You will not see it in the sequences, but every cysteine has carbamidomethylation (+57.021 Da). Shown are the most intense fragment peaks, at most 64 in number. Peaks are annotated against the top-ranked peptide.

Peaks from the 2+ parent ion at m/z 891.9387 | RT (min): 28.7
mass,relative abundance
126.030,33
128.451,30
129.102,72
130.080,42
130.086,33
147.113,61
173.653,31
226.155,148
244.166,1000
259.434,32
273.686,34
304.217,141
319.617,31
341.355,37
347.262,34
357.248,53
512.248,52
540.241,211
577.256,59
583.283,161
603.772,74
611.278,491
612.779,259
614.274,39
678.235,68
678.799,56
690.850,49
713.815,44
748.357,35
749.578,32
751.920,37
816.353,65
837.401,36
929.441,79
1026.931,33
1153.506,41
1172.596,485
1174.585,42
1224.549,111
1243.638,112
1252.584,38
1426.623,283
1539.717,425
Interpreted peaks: 147.113 y1 +K, 244.166 y2 +P, 357.248 y3 +I, 1172.596 y11, 1243.638 y12 +A, 690.850 y13++ +H, 748.357 y14++ +D, 540.241 b5, 611.278 b6 +A, 1153.506 b11, 577.256 b11++, 1224.549 b12 +A, 612.779 b12++, 1426.623 b14 +MA, 713.815 b14++, 1539.717 b15 +I, 129.102 y1-H2O, 130.086 y1-NH3, 226.155 y2-H2O, 603.772 b12-H2O++, 512.248 a5, 583.283 a6, 614.274 PQTSEA internal
Sequence: STVDHAPQTSEAMAIPK
Conf.: 99%
Mods: none | Calculated mass: 1781.8618 Da | Error: +0.6 ppm | Explained intensity: 82% | Backbone bonds with an ion: 9 of 16 | Source protein: 47 kD protein (slr0609, P74756) | Protein positions: 2-18

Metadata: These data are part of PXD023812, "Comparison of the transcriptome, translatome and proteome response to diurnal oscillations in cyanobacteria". In terms of species, the sample is from Synechocystis sp. PCC 6803 substr. GT-I. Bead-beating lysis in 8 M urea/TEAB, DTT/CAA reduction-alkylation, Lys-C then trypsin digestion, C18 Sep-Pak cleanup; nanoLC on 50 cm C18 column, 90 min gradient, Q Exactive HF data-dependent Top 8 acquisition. The sample: strain: PCC 6803 substrain GT-I; material: cells; medium: BG-11; setting: turbidostat photobioreactor, artificial day-night light regime, 7% CO2. Protein cleavage by trypsin. Precursors were fragmented using HCD; instrument: Q Exactive HF.